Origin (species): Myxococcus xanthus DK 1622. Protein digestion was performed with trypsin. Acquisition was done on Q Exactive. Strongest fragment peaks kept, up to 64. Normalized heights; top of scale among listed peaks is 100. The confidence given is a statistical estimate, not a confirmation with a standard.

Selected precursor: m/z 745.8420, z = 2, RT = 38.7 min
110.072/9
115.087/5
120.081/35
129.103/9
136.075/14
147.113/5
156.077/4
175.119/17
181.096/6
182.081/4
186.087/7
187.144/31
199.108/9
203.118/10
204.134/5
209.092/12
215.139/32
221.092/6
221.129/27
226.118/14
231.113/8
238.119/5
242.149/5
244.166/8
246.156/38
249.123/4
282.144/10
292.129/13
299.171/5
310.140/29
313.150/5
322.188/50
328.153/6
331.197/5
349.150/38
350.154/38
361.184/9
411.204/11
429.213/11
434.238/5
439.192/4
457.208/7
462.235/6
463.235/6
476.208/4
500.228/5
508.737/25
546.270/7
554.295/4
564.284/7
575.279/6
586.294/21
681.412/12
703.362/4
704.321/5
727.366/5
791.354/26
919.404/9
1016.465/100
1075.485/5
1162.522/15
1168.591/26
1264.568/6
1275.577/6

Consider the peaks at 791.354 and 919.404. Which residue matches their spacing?
Subtraction gives 128.050, which matches the residue mass of glutamine (Q) (128.059).

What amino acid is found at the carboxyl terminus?
It is arginine (R).

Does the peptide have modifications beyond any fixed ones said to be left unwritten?
No reportable modification.

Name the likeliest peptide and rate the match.
EPTFPQSEVDDAR
Confidence: near certain
Other possibilities: none

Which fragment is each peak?
imm F 120.081, y1 175.119, a2 199.108, b2-H2O 209.092, y2 246.156, b3-H2O 310.140, int. PQS 313.150, b3 328.153, y3 361.184, b4-H2O 457.208, y4 476.208, y9-NH3 2+ 500.228, y9 2+ 508.737, y5 575.279, y6 704.321, y7 791.354, y8 919.404, y9 1016.465